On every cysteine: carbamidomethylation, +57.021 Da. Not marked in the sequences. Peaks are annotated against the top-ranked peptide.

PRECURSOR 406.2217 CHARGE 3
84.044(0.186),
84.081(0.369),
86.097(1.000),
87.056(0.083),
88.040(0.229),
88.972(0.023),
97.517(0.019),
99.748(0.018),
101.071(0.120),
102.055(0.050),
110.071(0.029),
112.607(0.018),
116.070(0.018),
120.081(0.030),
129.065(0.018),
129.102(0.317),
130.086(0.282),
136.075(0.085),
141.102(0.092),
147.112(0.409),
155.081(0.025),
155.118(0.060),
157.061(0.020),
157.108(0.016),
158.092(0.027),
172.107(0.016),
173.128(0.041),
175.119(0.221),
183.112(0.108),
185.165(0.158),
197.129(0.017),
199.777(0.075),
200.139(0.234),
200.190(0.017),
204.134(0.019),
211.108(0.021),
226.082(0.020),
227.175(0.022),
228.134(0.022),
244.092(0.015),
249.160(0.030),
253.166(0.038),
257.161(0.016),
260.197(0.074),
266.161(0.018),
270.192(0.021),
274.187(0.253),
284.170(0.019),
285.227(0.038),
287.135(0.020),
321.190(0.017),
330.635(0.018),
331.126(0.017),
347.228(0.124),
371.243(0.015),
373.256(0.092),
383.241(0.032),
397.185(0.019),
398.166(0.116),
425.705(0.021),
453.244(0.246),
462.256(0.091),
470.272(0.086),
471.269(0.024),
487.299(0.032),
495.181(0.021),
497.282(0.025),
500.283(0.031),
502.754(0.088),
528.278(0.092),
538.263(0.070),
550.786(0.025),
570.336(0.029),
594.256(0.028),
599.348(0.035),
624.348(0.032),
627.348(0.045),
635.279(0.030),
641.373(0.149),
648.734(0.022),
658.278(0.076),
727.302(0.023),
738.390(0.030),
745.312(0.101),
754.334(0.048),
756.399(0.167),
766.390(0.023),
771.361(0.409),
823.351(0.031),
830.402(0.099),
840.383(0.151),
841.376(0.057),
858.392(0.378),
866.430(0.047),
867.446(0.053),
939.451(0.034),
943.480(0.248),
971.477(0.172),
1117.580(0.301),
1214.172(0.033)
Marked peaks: {"imm(E-H2O)": 84.044, "imm(K-NH3)": 84.081, "imm(L/I)": 86.097, "imm(D)": 88.040, "imm(Q)": 101.071, "imm(E)": 102.055, "y1-H2O": 129.102, "y1-NH3": 130.086, "y1": 147.112, "a2": 185.165, "y2": 260.197, "QDS internal": 331.126, "y3": 347.228, "y4": 462.256, "y8++": 502.754, "LREE internal": 528.278, "y9-NH3++": 550.786, "a5": 599.348, "b5": 627.348, "b6-NH3": 738.390, "y7-H2O": 830.402, "b8-H2O": 939.451, "y9": 1117.580}
Call: VLREEQDSIK
Certainty: 99%
Modifications: none
Theoretical neutral mass: 1215.6459 Da
Bond coverage: 7 of 9
Protein match: Mitochondrial proton/calcium exchanger protein (A0A5K4F3M2)
Residues: 446-455
Precursor neutral mass: 1215.643 Da
Order not shown by the fragments: R3-E5

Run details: The biological source of the sample is Schistosoma mansoni. Reanalysis of shotgun proteomics data from dissected esophageal fragments of adult Schistosoma mansoni worms, aimed at characterising esophageal gland proteins (such as MEG proteins) as potential vaccine antigens. The original design compared esophageal fragments with the posterior male body as a reference proteome. The sample: material: esophageal fragment of adult worm; time: adult, 45 days after mouse infection. Digestion protease: trypsin. Source instrument: Q Exactive HF.